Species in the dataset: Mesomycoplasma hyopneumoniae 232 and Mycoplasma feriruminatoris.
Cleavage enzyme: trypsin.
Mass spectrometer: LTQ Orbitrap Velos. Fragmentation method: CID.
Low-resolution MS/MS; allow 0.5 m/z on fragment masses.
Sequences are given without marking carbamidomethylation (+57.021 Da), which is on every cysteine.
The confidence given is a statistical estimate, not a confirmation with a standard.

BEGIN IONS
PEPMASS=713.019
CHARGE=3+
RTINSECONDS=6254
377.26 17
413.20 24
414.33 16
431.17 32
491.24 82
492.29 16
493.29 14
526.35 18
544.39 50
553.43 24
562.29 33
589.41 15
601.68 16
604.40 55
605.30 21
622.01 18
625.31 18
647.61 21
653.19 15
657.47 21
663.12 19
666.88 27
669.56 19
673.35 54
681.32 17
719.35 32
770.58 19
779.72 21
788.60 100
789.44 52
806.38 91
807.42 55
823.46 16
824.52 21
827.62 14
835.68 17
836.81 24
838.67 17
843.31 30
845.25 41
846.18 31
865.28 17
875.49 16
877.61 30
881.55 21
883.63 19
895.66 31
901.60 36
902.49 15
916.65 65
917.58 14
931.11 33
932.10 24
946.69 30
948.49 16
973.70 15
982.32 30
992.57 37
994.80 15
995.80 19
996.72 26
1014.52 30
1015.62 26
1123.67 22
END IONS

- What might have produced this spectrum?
  EFATIEPIIMDASDINAMR
Confidence: high
Competing matches: n/a

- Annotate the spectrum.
  788.60 y14 2+ | 806.38 y7 | 491.24 y4 | 916.65 b17 2+ | 604.40 y5 | 807.42 y7 iso1 | 673.35 b6-H2O | 845.25 y15 2+ | 992.57 y9 | 901.60 b8 | 562.29 b5 or y10 2+ | 931.11 y17 2+ | 719.35 y6 | 895.66 y16 2+ | 877.61 y8 | 1014.52 b9 | 982.32 b18 2+ | 1123.67 y10 | 657.47 b12-H2O 2+ | 605.30 y5 iso1 | 622.01 b11-H2O 2+ | 377.26 y3 | 492.29 y4 iso1 | 902.49 b8 iso1

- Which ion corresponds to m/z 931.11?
  At m/z 931.11: y17 2+, corresponding to the last 17 residues (ATIEPIIMDASDINAMR), charge 2+.